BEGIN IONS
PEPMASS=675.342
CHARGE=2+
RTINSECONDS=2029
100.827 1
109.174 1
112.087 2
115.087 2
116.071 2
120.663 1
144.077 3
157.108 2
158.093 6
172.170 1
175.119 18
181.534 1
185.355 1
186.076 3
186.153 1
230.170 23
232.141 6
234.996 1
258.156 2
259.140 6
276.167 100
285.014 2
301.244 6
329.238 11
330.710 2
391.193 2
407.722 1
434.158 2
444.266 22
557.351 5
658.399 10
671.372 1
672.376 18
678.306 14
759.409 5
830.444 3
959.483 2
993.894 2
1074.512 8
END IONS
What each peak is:
112.087 → imm R-NH3
157.108 → y1-H2O
158.093 → y1-NH3
175.119 → y1
230.170 → intact tag
258.156 → y2-H2O
259.140 → y2-NH3
276.167 → y2
301.244 → a1
329.238 → b1
391.193 → y3
444.266 → b2
557.351 → b3
672.376 → b4
678.306 → y6
759.409 → b5
830.444 → b6
959.483 → b7
1074.512 → b8
Plausible peptides:
- [+229.1629]-VDLDSAEDTR (confidence 99%)
Chemical formula: C52[13C]4H93N14[15N]O23 | Intensity explained: 85% | Cleavages seen: 9 of 9 | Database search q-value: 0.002 | Source protein: DENN domain-containing protein 4C (Dennd4c, A6H8H2) | Protein positions: 663-672 | Neutral mass: 1348.669 Da

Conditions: organism=Mus musculus. Sample details: strain: C57BL/6 background; material: tibialis anterior muscle; health: mixed: healthy and Duchenne muscular dystrophy models; multiplexed genotypes: wild type, mdx, mdx52 (3 mice each); fraction: IEF fraction 05. Digested with trypsin. The peptide ions were fragmented by HCD; the mass spectrometer was Q Exactive.